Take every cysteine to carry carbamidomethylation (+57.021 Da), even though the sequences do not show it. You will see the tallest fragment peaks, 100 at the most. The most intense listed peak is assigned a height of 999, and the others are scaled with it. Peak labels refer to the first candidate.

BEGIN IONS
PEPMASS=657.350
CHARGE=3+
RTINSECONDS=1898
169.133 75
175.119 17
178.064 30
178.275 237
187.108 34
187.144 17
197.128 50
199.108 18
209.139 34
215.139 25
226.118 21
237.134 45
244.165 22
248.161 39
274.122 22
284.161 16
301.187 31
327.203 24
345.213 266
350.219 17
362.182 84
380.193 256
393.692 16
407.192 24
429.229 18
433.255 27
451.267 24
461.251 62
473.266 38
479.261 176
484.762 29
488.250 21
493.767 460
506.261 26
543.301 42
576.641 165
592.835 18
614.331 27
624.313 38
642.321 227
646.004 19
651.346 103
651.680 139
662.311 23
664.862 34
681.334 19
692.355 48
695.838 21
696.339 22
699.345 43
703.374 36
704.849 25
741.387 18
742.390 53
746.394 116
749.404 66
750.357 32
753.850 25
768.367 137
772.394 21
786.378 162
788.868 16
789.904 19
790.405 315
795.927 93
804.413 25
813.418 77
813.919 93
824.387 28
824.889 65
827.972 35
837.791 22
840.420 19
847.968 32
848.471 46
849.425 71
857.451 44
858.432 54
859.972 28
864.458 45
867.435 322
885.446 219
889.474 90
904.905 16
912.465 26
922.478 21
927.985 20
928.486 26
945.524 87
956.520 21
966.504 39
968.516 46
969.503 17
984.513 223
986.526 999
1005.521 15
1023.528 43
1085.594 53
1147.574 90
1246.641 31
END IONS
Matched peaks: {"y2 +TK": 248.161, "y3 +P": 345.213, "y6 +SRD": 703.374, "y7 +S": 790.405, "y8 +V": 889.474, "y9 +P": 986.526, "y9^2": 493.767, "y10 +V": 1085.594, "y10^2": 543.301, "y11^2 +V": 592.835, "y13^2 +GS": 664.862, "y14^2 +Y": 746.394, "y15^2 +V": 795.927, "y16^2 +H": 864.458, "y16^3": 576.641, "b3 +ELH": 380.193, "b4 +V": 479.261, "b5 +Y": 642.321, "b6 +G": 699.345, "b7 +S": 786.378, "b7^2": 393.692, "b8 +V": 885.446, "b9 +V": 984.513, "b15^2": 813.418, "b17^2 +PT": 912.465, "y3-H2O": 327.203, "y7-H2O": 772.394, "y9-H2O": 968.516, "y9-NH3": 969.503, "y9-H2O^2": 484.762, "b3-H2O": 362.182, "b4-H2O": 461.251, "b5-H2O": 624.313, "b6-H2O": 681.334, "b7-H2O": 768.367, "b8-H2O": 867.435, "b9-H2O": 966.504, "b15-H2O^2": 804.413, "a2": 215.139, "a4": 451.267, "a5": 614.331, "a8": 857.451, "a9": 956.520, "parent-H2O^3": 651.346, "parent-NH3^3": 651.680, "int. VP-CO": 169.133, "int. SV": 187.108, "int. VP": 197.128, "int. PT": 199.108, "int. HV-CO": 209.139, "int. HV": 237.134, "int. PVS": 284.161, "int. LHV": 350.219, "int. VYGS": 407.192, "b15^2+i": 813.919}
Peptide call: ELHVYGSVVPVSSRDPTK
Estimated probability: 99%
Formula: C87H140N24O28
Explained intensity: 78%
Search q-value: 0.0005
Neutral mass: 1969.028 Da
Order not shown by the fragments: E1-L2, S13-D15

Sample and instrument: The digesting enzyme was trypsin. Data acquired on Orbitrap Fusion Lumos.